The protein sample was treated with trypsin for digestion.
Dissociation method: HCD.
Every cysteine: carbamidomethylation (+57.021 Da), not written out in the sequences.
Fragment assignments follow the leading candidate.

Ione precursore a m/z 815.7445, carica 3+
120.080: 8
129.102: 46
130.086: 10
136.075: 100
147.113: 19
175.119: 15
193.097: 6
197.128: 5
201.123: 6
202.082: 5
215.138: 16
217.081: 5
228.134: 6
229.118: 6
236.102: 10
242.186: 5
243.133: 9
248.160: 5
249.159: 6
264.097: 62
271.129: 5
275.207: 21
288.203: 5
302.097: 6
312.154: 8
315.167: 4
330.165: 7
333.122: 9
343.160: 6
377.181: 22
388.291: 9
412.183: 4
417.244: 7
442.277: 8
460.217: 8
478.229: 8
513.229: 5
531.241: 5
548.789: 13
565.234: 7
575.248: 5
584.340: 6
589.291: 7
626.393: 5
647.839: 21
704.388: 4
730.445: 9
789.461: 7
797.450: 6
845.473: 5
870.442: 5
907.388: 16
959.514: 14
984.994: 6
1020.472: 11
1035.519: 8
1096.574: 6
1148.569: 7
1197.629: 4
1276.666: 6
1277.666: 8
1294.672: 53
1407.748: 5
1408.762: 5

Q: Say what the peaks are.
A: 129.102 is y1-H2O; 130.086 is y1-NH3; 136.075 is immonium Y; 147.113 is y1; 197.128 is internal-LT-H2O; 201.123 is internal-DL-CO; 202.082 is internal-NS; 215.138 is internal-LT; 217.081 is internal-TD; 228.134 is internal-LN; 229.118 is internal-DL; 236.102 is a2; 242.186 is internal-IK; 264.097 is b2; 275.207 is y2; 312.154 is internal-LTD-H2O; 315.167 is internal-LNS; 330.165 is internal-LTD; 333.122 is internal-NSM; 343.160 is internal-DLN; 377.181 is b3; 388.291 is y3; 460.217 is b4-H2O; 478.229 is b4; 548.789 is y10²⁺; 565.234 is internal-PTHGGD; 575.248 is b5-H2O; 647.839 is y12²⁺; 704.388 is y13²⁺; 730.445 is y6; 845.473 is y7; 870.442 is y16²⁺; 959.514 is y9; 1096.574 is y10; 1197.629 is y11; 1276.666 is y12-H2O; 1277.666 is y12-H2O+i; 1294.672 is y12; 1407.748 is y13; 1408.762 is y13+i

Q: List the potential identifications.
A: (+43.01)-GYLTDLNSMIPTHGGDINDIKK, confident, 99%

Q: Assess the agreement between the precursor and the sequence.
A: Referenced to the computed m/z of 815.7408, the error is +4.5 ppm.

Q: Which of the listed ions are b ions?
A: b2, b3 and b4.